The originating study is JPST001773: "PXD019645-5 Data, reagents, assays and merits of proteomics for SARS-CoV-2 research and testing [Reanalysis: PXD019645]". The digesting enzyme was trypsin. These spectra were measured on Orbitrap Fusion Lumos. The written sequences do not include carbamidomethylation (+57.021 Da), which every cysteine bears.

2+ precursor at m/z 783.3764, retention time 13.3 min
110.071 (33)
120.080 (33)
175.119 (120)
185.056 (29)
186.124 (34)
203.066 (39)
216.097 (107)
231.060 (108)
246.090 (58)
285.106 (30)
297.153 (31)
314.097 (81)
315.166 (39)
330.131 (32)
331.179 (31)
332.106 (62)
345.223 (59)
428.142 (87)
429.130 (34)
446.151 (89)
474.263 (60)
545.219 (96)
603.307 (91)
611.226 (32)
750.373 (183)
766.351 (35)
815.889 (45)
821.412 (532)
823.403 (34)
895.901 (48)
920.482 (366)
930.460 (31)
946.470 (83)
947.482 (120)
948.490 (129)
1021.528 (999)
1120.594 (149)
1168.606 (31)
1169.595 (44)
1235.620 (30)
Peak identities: 175.119 = y1 +R; 345.223 = y3 +AV; 474.263 = y4 +E; 603.307 = y5 +E; 750.373 = y6 +F; 821.412 = y7 +A; 920.482 = y8 +V; 1021.528 = y9 +T; 1120.594 = y10 +V; 231.060 = b2 +DD; 332.106 = b3 +T; 446.151 = b4 +N; 545.219 = b5 +V; 314.097 = b3-H2O; 428.142 = b4-H2O; 203.066 = a2; 216.097 = int TN; 297.153 = int TNV-H2O; 315.166 = int TNV; 330.131 = int EEA; 120.080 = imm. F
Proposed peptide: DDTNVTVAFEEAVR (confidence 0.99)
Mods: none; Elemental formula: C66H104N18O26; Calculated mass: 1564.7369 Da; Precursor error: +0.8 ppm; Share of listed intensity explained: 79%; Cleavages seen: 11 of 13; Measured neutral mass: 1564.738 Da